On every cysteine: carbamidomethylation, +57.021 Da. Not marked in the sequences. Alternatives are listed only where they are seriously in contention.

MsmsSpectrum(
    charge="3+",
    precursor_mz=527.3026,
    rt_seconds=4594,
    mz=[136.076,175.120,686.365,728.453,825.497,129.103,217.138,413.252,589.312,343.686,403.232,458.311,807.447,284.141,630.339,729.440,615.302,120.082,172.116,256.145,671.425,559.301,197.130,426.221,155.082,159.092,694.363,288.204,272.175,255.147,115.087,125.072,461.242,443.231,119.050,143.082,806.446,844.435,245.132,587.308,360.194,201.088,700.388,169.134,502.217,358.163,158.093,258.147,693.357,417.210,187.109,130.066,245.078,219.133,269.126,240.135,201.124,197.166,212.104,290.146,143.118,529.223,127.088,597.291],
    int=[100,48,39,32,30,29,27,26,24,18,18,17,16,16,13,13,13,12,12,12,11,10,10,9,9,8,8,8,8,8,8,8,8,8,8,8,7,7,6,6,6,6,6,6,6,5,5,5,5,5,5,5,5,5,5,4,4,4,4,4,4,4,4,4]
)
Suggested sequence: AAAEEGILPGGGVGLIR
Confidence: 0.99
Mods: none
Chemical formula: C69H118N20O22
Calculated mass: 1578.8730 Da
Mass error: +8.2 ppm
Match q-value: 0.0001
From protein: Chaperonin GroEL (groEL, Q1PZK4)
Residues: 405-421
Order not shown by the fragments: A3-G6, P9-G10, G11-V13, G14-L15
Peaks accounted for:
y1: 175.12
y2: 288.20
y4: 458.31
y7: 671.43
y9: 825.50
y9^2: 413.25
b2: 143.08
b6: 529.22
y1-NH3: 158.09
b2-H2O: 125.07
a2: 115.09
internal PGG: 212.10
internal PGGG: 269.13
Likely co-fragmented peptide: KEDEILYPWIDR/3 at m/z 526.27, with b2 258.15, y2 290.15, y3 403.23, b4 502.22, y4 589.31, b5 615.30, y5 686.37

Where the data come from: Organisms in this study: Candidatus Kuenenia stuttgartensis and Candidatus Brocadia sapporoensis. Recorded for this sample: material: enrichment culture biomass. Proteins were subjected to digestion with trypsin. Recorded with HCD fragmentation (instrument: Q Exactive).